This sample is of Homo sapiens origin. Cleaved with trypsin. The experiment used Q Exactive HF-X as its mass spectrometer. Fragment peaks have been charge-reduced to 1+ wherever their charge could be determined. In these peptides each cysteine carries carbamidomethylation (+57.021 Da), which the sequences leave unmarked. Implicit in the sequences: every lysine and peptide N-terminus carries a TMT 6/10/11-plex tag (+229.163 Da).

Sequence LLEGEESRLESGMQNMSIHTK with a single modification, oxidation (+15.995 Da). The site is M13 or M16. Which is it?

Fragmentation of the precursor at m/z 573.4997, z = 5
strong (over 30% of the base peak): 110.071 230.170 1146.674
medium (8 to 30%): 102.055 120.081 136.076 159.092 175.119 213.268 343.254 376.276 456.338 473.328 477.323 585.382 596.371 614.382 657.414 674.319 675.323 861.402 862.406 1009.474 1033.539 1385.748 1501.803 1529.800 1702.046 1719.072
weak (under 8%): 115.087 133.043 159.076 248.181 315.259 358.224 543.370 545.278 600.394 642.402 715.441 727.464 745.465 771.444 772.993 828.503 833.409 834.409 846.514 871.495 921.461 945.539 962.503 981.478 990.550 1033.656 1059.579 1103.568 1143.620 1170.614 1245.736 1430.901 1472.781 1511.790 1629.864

Looking at y6 at 945.539 and y7 at 1059.579, the match is with M13, not with M16. Result: site M13, LLEGEESRLESGM[Oxidation]QNMSIHTK.

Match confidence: 99%
What each peak is: y1 (376.276); y2 (477.323); y3 (614.382); y4 (727.464); y6 (945.539); y7 (1059.579); b1 (343.254); b2 (456.338); b3 (585.382); b4 (642.402); b5 (771.444); b8 (1143.620); b10 (1385.748); b11 (1472.781); b12 (1529.800); y3-18 (596.371); y8-17 (1170.614); b12-18 (1511.790); a1 (315.259); a12 (1501.803); immonium E (102.055); immonium H (110.071); intact tag (230.170)